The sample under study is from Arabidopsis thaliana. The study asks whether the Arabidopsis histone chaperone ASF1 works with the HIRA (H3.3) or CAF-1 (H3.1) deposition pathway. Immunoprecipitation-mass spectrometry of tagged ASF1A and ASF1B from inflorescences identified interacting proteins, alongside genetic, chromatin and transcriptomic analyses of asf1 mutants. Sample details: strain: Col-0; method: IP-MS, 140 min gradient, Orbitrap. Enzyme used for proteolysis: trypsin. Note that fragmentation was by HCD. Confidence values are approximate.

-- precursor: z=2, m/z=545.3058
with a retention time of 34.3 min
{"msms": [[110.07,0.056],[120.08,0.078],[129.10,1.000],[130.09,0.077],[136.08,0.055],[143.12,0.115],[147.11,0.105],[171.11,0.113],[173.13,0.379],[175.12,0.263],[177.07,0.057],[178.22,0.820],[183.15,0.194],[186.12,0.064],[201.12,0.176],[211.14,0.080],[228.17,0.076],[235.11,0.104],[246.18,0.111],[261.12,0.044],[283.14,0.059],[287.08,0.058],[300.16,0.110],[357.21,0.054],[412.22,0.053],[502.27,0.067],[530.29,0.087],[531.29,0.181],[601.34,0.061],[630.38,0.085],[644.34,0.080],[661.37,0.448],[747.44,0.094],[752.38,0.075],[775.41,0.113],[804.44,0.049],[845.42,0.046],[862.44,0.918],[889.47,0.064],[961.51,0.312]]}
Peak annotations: 175.12 -> y1, 661.37 -> y5, 775.41 -> y6, 862.44 -> y7, 961.51 -> y8, 228.17 -> b2, 644.34 -> y5-NH3, 845.42 -> y7-NH3, 211.14 -> b2-NH3, 412.22 -> b4-NH3, 120.08 -> imm. F
Assignment: KVSNPLFER - confident, 99%
Modified residues: none | Elemental formula: C49H80N14O14 | Monoisotopic mass: 1088.5978 Da | Share of listed intensity explained: 35% | Cleavage: one end was not made by the enzyme | Order not fixed by the main ion series: P5-E8